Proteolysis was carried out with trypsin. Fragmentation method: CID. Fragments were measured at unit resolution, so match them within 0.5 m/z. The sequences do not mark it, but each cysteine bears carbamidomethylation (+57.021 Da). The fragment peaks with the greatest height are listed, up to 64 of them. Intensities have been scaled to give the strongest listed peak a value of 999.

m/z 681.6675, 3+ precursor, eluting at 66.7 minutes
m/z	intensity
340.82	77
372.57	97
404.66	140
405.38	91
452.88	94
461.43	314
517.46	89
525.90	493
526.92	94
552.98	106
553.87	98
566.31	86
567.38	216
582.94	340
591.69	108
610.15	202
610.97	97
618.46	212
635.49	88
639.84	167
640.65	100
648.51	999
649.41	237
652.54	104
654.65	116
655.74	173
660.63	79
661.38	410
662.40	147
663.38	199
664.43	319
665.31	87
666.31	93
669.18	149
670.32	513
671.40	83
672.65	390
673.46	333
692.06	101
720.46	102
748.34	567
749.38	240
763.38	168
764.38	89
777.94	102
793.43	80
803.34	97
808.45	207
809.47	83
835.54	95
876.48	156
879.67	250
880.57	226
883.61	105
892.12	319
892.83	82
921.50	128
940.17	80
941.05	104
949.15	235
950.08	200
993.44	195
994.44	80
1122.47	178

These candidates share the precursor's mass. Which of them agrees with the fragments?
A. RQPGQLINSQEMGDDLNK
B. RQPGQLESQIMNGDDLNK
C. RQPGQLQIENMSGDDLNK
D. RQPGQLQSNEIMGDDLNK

C fits best. The counts of b and y ions that match are 16 for A, 13 for B, 22 for C and 16 for D.

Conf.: almost certain, 99%
Identified fragments: 661.38 is y6, 748.34 is y7 +S, 993.44 is y9 +NM, 1122.47 is y10 +E, 618.46 is y11++ +I, 567.38 is b5, 340.82 is b6++ +L, 808.45 is b7 +Q, 921.50 is b8 +I, 461.43 is b8++, 525.90 is b9++ +E, 582.94 is b10++ +N, 648.51 is b11++ +M, 692.06 is b12++ +S, 720.46 is b13++ +G, 777.94 is b14++ +D, 835.54 is b15++ +D, 892.12 is b16++ +L, 949.15 is b17++ +N, 663.38 is b6-NH3, 940.17 is b17-H2O++, 749.38 is y7 isotope, 809.47 is b7 isotope, 994.44 is y9 isotope